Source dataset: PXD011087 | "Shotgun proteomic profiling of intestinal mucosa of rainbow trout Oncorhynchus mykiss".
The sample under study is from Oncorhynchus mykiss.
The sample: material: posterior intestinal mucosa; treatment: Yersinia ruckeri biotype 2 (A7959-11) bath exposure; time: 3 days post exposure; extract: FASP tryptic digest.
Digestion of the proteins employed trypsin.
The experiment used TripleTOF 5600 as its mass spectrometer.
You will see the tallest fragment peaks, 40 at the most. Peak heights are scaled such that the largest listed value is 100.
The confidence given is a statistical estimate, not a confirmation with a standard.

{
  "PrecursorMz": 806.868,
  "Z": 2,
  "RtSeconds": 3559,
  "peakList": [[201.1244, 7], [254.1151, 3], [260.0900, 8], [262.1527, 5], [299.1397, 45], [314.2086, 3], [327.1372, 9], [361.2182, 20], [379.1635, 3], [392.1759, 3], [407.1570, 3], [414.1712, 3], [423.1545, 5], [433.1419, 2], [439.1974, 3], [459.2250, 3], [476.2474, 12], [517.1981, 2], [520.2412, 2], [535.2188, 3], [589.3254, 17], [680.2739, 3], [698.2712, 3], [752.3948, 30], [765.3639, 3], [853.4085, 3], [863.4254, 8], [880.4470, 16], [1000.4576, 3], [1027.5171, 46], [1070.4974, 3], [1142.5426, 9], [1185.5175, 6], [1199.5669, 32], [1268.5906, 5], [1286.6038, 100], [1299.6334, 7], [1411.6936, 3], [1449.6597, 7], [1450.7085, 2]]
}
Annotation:
* 262.1527 = y2 +SR
* 361.2182 = y3 +V
* 476.2474 = y4 +D
* 589.3254 = y5 +L
* 752.3948 = y6 +Y
* 880.4470 = y7 +Q
* 1027.5171 = y8 +F
* 1142.5426 = y9 +D
* 1199.5669 = y10 +G
* 1286.6038 = y11 +S
* 1449.6597 = y12 +Y
* 327.1372 = b2 +YY
* 414.1712 = b3 +S
* 459.2250 = y4-NH3
* 863.4254 = y7-NH3
* 1268.5906 = y11-H2O
* 299.1397 = a2
* 407.1570 = internal SGDF
* 439.1974 = internal FQY
* 520.2412 = internal QYLD
Proposed sequence: YYSGDFQYLDVSR, 99%
Modified residues: none | Theoretical neutral mass: 1611.7205 Da | Explained intensity: 83% | Bond coverage: 11 of 12 | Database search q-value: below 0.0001 | Neutral mass: 1611.721 Da